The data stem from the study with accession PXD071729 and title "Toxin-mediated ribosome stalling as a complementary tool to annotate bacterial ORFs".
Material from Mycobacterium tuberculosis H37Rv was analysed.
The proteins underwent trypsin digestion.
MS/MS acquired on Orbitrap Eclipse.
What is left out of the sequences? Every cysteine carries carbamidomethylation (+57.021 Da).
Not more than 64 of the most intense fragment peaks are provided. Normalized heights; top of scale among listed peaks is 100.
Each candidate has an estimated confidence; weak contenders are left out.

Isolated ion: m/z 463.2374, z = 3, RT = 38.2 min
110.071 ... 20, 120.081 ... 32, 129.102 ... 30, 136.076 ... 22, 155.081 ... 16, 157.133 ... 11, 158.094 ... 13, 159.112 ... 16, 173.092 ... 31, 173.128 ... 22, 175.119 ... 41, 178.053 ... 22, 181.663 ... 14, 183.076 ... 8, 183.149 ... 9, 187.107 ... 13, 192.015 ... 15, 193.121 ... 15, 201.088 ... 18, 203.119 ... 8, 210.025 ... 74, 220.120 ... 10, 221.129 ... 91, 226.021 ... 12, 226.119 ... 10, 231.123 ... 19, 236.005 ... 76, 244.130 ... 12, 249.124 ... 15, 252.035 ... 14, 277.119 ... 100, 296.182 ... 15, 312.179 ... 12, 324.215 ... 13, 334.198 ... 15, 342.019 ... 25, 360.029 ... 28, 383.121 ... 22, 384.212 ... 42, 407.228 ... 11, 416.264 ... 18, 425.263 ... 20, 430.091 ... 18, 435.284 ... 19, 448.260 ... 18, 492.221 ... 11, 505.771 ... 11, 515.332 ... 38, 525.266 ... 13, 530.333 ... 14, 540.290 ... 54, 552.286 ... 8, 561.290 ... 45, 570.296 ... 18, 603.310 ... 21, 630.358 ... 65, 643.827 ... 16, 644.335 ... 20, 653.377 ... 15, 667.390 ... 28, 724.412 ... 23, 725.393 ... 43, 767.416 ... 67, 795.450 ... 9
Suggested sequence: TFEDKHDVQIR
Probability correct: 99%
Modifications: none; Theoretical neutral mass: 1386.6892 Da; Precursor error: +0.9 ppm; Intensity explained: 36%; Bonds covered: 9 of 10; Protein: Long-chain-fatty-acid--CoA ligase FadD13 (fadD14, O53406); Species: Mycobacterium tuberculosis
Interpreted peaks:
imm(H) 110.071
imm(F) 120.081
y1-17 158.094
y1 175.119
a2 221.129
b2 249.124
y6^2 384.212
y3 416.264
y7^2 448.260
y8^2 505.771
y4 515.332
y9-18^2 561.290
y9^2 570.296
y5 630.358
y10^2 643.827
y10^2 M+1 644.335
y6 767.416